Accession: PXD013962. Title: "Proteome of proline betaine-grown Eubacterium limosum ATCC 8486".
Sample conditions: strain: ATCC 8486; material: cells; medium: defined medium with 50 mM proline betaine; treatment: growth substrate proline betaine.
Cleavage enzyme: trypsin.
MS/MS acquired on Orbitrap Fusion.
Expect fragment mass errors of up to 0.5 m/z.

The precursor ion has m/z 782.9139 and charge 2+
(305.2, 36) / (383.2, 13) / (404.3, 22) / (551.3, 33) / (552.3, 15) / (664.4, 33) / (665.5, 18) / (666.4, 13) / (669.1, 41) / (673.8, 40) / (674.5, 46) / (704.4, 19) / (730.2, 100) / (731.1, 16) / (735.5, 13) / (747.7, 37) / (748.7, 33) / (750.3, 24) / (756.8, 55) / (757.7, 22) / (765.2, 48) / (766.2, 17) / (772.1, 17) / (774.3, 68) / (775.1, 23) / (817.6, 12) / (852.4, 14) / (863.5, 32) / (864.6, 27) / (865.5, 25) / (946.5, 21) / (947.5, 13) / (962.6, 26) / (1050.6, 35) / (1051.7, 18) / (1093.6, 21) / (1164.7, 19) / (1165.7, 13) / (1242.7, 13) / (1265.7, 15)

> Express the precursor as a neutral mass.
Result 1563.813 Da; calc: (m/z − 1.00728) × 2.

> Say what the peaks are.
305.2 (y3), 383.2 (b4-H2O), 404.3 (y4), 551.3 (y5), 552.3 (y5 13C), 664.4 (y6), 665.5 (y6 13C), 669.1 (y13++), 774.3 (prec-H2O++), 864.6 (y8), 1050.6 (y10), 1051.7 (y10 13C), 1164.7 (y11), 1165.7 (y11 13C), 1242.7 (b12-H2O), 1265.7 (y12)

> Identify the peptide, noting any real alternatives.
EVATNGESILFVGTK
Certainty: high, 99%

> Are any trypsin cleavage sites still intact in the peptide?
None present.

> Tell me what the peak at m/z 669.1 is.
m/z 669.1 corresponds to y13++, i.e. the last 13 residues (ATNGESILFVGTK), charge 2+.

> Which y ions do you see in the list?
y3, y4, y5, y6, y8, y10, y11, y12 and y13.